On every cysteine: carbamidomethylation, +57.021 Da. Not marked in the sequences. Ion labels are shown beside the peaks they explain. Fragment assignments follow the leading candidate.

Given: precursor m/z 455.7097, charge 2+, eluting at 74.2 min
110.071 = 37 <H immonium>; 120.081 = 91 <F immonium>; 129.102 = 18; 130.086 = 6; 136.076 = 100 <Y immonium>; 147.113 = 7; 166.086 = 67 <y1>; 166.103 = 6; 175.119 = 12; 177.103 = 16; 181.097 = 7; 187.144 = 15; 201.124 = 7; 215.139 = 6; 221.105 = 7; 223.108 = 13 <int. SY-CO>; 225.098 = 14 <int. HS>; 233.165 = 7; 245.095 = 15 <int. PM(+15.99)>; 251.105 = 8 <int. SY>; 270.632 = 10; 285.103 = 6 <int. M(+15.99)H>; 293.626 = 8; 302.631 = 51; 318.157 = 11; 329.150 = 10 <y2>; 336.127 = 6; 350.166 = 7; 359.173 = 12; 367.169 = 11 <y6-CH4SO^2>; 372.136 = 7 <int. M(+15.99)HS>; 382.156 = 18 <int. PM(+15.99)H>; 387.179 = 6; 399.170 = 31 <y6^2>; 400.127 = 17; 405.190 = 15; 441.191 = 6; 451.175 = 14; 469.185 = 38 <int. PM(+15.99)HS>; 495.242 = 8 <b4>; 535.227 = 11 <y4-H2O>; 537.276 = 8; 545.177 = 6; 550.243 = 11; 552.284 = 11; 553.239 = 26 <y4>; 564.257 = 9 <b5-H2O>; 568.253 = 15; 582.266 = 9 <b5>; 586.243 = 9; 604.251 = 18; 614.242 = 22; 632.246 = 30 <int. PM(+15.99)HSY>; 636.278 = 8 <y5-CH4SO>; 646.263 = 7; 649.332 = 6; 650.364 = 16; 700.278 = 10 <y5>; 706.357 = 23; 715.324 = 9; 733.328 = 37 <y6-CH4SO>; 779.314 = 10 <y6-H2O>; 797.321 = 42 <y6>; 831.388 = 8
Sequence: IPM(+15.99)HSYF
ID confidence: 0.99
Modifications: oxidation on M3 | Calculated monoisotopic mass: 909.4055 Da | Error: -0.7 ppm | Bonds covered: 6 of 6 | Specificity: one end was not made by the enzyme

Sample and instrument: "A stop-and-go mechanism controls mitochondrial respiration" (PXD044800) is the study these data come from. The sample is from Saccharomyces cerevisiae. Sample details: material: mitochondria. The digesting enzyme was trypsin. The instrument in this experiment was Orbitrap Exploris 480.